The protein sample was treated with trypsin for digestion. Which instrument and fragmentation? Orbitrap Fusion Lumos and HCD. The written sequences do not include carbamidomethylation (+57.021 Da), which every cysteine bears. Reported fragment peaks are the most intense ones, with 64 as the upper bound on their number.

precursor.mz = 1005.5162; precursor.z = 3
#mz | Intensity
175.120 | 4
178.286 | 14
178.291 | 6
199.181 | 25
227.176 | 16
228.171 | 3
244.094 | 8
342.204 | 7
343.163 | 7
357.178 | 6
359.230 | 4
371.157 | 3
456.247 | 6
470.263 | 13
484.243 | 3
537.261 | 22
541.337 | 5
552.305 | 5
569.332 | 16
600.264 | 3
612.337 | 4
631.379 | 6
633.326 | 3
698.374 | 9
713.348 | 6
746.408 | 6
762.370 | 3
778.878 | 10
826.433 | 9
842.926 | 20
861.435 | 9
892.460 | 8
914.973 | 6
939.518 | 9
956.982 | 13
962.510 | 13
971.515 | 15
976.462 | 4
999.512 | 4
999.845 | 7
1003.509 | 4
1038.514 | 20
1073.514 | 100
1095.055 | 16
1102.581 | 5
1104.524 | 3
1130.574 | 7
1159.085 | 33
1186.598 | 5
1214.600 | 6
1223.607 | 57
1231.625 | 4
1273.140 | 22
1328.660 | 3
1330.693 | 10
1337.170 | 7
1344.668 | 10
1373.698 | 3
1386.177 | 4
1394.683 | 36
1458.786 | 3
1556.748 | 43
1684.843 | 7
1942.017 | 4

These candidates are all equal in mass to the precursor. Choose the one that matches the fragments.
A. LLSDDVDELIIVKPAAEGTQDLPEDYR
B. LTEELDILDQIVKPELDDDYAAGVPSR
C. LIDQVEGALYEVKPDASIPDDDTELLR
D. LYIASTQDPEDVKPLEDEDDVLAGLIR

Candidate C. b and y ions that find a matching peak: 4 for A, 2 for B, 37 for C and 2 for D.

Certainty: confident
Fragment assignments:
y1: 175.120
a2: 199.181
b2: 227.176
int(VK): 228.171
int(DQ): 244.094
b3: 342.204
int(DQV): 343.163
int(IDQ): 357.178
int(PDAS): 371.157
int(IDQV): 456.247
b4: 470.263
int(PDASI): 484.243
y9^2: 537.261
a5: 541.337
b5-NH3: 552.305
b5: 569.332
y5: 631.379
b6: 698.374
y6: 746.408
y14^2: 778.878
b8: 826.433
y15^2: 842.926
y7: 861.435
y16^2: 892.460
b17^2: 914.973
b9: 939.518
y17^2: 956.982
b18-H2O^2: 962.510
b18^2: 971.515
y8: 976.462
p-H2O^3: 999.512
p-NH3^3: 999.845
y18^2: 1038.514
y9: 1073.514
y19^2: 1095.055
b10: 1102.581
y20^2: 1130.574
y21^2: 1159.085
y10: 1186.598
b11-NH3: 1214.600
y22^2: 1223.607
b11: 1231.625
y23^2: 1273.140
y24-NH3^2: 1328.660
b12: 1330.693
y24^2: 1337.170
y12: 1344.668
y25-NH3^2: 1386.177
y25^2: 1394.683
b13: 1458.786
y14: 1556.748
y15: 1684.843
b18: 1942.017